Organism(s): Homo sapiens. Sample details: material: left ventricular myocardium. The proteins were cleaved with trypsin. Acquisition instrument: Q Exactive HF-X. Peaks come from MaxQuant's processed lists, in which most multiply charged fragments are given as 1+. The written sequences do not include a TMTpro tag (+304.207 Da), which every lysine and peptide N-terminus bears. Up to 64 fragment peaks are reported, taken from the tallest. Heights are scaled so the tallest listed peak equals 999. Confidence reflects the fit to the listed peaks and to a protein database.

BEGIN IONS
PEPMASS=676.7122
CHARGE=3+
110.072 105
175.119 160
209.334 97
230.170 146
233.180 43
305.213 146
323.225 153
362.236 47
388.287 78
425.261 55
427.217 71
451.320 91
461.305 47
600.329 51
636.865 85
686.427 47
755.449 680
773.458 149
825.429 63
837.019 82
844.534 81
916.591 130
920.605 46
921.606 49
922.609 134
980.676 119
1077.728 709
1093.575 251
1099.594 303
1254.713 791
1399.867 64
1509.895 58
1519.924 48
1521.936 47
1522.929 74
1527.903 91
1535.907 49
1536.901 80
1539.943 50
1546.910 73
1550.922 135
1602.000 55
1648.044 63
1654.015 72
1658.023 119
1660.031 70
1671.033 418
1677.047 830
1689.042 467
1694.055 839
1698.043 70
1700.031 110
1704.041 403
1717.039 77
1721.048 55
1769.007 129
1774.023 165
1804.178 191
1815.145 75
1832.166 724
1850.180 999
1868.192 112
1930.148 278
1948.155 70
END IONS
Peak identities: y1 +K = 451.320, y3 +PK = 980.676, y4 +P = 1077.728, b1 +G = 362.236, b2 +V = 461.305, b4-H3PO4 = 686.427, b5-H3PO4^2+ = 427.217, tag ion = 305.213
Peptide call: GVS[+79.9663]RS[+79.9663]PPKK
Confidence in the match: 90%
Calculated monoisotopic mass: 2027.1152 Da; Backbone bonds with an ion: 5 of 8; From protein: Smad nuclear-interacting protein 1 (SNIP1, Q8TAD8); Location: 72-80; Organism: Homo sapiens; Precursor neutral mass: 2027.115 Da